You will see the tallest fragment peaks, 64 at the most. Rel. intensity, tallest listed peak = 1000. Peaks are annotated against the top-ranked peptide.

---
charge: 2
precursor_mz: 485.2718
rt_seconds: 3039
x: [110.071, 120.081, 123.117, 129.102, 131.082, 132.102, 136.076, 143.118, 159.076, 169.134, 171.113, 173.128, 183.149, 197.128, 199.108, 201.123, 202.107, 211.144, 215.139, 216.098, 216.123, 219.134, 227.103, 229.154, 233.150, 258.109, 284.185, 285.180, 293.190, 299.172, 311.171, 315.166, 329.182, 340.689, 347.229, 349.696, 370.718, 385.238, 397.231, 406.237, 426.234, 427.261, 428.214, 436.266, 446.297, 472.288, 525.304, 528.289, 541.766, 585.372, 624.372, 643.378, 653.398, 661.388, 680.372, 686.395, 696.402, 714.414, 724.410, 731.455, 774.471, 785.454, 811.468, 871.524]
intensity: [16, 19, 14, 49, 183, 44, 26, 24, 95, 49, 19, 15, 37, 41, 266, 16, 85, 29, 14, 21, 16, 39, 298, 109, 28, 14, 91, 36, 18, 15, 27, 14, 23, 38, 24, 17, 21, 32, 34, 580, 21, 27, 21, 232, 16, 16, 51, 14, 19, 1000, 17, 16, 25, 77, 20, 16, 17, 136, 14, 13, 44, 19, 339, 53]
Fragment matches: 585.37: y5 | 406.24: y7++ | 811.47: y7 | 227.10: internal PE | 199.11: internal PE-CO | 131.08: a2 | 714.41: y6 | 159.08: b2 | 284.19: y5-H2O++ | 132.10: y1 | 397.23: y7-H2O++ | 233.15: y2 | 680.37: internal PEPRVT | 293.19: y5++ | 696.40: y6-H2O | 201.12: internal VT | 173.13: internal VT-CO | 215.14: y2-H2O
Suggested sequence: SAPEPRVTL, high
Formula: C42H72N12O14
Intensity explained: 67%
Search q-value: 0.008
Protein match: Coiled-coil and C2 domain-containing protein 1A (CC2D1A, Q6P1N0)
Organism: Homo sapiens
Observed mass: 968.529 Da
Probable second peptide in the scan: VPLSQVKSI (2+, m/z 485.80): 197.13: b2 | 219.13: y2 | 347.23: y3 | 446.30: y4 | 525.30: b5 | 624.37: b6 | 661.39: y6 | 774.47: y7 | 871.52: y8

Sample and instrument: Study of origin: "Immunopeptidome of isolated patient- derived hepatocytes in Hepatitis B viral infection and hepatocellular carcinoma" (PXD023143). The sample is from Homo sapiens. Experimental condition: extract: HLA-I bound peptides (immunoprecipitation). No protease was added before measurement. Measured on Orbitrap Fusion Lumos (HCD).